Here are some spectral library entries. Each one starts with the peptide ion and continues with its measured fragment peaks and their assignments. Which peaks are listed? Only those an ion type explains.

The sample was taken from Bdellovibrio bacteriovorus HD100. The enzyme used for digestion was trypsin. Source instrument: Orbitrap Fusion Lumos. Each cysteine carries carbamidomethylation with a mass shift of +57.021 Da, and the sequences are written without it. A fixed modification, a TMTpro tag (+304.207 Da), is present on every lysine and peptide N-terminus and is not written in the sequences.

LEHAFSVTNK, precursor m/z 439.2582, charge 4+
342.703 / 9999 b(3)++, 378.221 / 7577 b(4)++, 486.267 / 5673 b(6)-H2O++, 547.341 / 4582 b(2), 451.319 / 4072 y(1),
305.214 / 2595 intact tag, 495.271 / 2124 b(6)++, 110.071 / 2021 H immonium, 548.337 / 1841 y(2)-NH3, 565.363 / 1758 y(2),
451.757 / 1482 b(5)++, 684.400 / 824 b(3), 418.298 / 823 b(1), 755.438 / 480 b(4), 586.323 / 478 b(8)-H2O++
How sure: 99%

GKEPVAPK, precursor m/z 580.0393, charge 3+
548.373 / 9999 y(2), 560.354 / 4920 b(5)++, 595.873 / 4385 b(6)++, 462.294 / 3809 b(3)++, 619.411 / 3803 y(3),
815.531 / 3756 y(5), 451.320 / 2224 y(1), 1190.740 / 1965 b(6), 1119.700 / 1546 b(5), 305.215 / 1452 intact tag,
923.581 / 1243 b(3), 1002.616 / 924 b(4)-H2O, 1091.713 / 877 a(5)
How sure: 99%

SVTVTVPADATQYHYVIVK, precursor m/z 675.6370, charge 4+
774.466 / 9999 b(5)-H2O, 451.320 / 9417 y(1), 904.994 / 8898 y(13)++, 592.362 / 7728 b(3), 792.477 / 5699 b(5),
550.387 / 5214 y(2), 491.314 / 4189 b(2), 691.430 / 4189 b(4), 663.475 / 3878 y(3), 762.539 / 3684 y(4),
925.606 / 3556 y(5), 305.214 / 3305 intact tag, 574.349 / 2524 b(3)-H2O, 392.246 / 2408 b(1), 1062.665 / 2294 y(6)
How sure: 99%

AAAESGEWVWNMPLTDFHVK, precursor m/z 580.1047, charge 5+
630.866 / 9999 y(8)++, 451.319 / 8243 y(1), 159.091 / 8166 W immonium, 518.325 / 7835 b(3), 447.288 / 7344 b(2),
550.387 / 6787 y(2), 920.463 / 5309 b(7), 647.368 / 3698 b(4), 376.251 / 3489 b(1), 687.446 / 3200 y(3),
120.080 / 2147 F immonium, 427.217 / 1810 internal PLTD, 696.886 / 1744 y(9)++ 13C, 834.514 / 1695 y(4), 344.227 / 1689 y(3)++,
526.299 / 1681 y(6)++ 13C, 525.797 / 1578 y(6)++, 582.339 / 1551 y(7)++, 417.761 / 1340 y(4)++, 258.159 / 1274 internal WV-CO,
301.129 / 1260 internal WN, 696.384 / 1117 y(9)++, 711.346 / 1096 internal PLTDFH, 791.415 / 1064 b(6), 734.394 / 873 b(5),
753.406 / 866 y(10)++, 286.153 / 847 internal WV, 420.912 / 821 y(8)+++, 837.928 / 803 y(11)-NH3++, 1260.730 / 792 y(8)
How sure: 99%